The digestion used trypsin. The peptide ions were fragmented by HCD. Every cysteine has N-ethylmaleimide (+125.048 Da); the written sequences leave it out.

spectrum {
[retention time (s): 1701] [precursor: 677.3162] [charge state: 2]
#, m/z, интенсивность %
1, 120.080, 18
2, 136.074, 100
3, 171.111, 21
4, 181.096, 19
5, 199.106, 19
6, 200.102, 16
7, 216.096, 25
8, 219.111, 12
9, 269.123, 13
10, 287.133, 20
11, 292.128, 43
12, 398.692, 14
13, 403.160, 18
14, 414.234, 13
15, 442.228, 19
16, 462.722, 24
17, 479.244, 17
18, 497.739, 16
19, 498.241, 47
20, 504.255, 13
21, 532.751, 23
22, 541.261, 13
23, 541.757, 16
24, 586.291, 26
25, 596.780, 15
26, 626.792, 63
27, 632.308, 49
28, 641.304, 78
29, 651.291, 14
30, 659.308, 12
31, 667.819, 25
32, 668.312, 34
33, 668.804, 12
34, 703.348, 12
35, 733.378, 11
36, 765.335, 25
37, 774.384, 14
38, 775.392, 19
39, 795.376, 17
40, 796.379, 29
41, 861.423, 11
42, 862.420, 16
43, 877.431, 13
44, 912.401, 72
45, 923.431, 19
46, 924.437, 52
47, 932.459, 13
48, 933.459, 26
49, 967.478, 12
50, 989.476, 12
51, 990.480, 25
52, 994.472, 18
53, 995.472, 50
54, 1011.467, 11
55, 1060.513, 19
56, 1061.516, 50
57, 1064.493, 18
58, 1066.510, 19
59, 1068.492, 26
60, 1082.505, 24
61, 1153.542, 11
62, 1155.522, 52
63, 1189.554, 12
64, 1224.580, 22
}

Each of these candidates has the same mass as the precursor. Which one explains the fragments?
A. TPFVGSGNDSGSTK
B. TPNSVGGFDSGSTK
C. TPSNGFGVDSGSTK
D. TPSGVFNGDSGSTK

Best fit: D

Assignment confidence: 99%
Annotated peaks:
| m/z | ion |
|---|---|
| 479.244 | y5 |
| 651.291 | y7 |
| 765.335 | y8 |
| 912.401 | y9 |
| 1011.467 | y10 |
| 1068.492 | y11 |
| 1155.522 | y12 |
| 626.792 | y13++ |
| 199.106 | b2 |
| 442.228 | b5 |
| 181.096 | b2-H2O |
| 171.111 | a2 |
| 414.234 | a5 |
| 668.312 | parent-H2O++ |
| 668.804 | parent-NH3++ |
| 120.080 | imm(F) |